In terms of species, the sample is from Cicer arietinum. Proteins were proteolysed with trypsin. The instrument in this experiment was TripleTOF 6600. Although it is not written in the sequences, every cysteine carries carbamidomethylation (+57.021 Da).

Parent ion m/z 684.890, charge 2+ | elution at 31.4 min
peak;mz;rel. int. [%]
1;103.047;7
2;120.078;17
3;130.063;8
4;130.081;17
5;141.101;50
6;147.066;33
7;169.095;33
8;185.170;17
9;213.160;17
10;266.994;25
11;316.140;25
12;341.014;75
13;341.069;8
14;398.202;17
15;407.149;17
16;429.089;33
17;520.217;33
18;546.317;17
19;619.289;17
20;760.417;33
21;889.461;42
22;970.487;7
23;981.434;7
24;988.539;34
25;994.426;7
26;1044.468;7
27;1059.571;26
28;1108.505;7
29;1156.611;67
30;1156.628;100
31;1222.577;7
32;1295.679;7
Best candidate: VLPAVEDVSQLAK 99%
Modified residues: none
Formula: C61H105N15O20
Bond coverage: 6 of 12
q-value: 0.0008
Peak annotations: y11 (1156.63), y8 (889.46), y9 (988.54), y7 (760.42), y10 (1059.57), b2 (213.16), y5 (546.32)